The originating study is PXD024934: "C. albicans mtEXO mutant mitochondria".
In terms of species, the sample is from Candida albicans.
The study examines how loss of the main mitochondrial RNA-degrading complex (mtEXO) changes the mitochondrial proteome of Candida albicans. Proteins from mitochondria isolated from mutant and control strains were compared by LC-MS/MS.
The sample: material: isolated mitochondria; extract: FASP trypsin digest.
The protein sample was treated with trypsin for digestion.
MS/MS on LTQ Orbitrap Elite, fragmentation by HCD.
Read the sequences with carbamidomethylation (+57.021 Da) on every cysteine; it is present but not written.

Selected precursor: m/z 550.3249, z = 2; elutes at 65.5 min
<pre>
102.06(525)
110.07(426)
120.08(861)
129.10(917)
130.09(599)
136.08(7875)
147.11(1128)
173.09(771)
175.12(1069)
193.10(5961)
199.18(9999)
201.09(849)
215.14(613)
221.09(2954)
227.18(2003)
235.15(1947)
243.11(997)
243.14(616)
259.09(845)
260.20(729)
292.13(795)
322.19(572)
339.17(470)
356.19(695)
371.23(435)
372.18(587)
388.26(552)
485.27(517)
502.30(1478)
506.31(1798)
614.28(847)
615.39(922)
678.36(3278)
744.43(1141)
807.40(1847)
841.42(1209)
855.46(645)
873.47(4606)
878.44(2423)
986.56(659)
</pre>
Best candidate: LIEEINQIK
Estimated probability: 99%
Other possibilities: n/a
PTMs: none; Chemical formula: C49H86N12O16; Calculated monoisotopic mass: 1098.6285 Da; Error: +6.2 ppm; Matched intensity: 40%; Bonds covered: 8 of 8; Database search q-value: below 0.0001; Source protein: Mitochondrial 37S ribosomal protein MRPS17 (CAALFM_C400660WA, Q59SJ6); Measured neutral mass: 1098.635 Da; Residues the ladder does not order: none
Peak labels:
102.06,imm(E)
129.10,y1-H2O
130.09,y1-NH3
147.11,y1
199.18,a2
227.18,b2
260.20,y2
371.23,y3-NH3
372.18,int. IEE
388.26,y3
502.30,y4
615.39,y5
744.43,y6
855.46,y7-H2O
873.47,y7
986.56,y8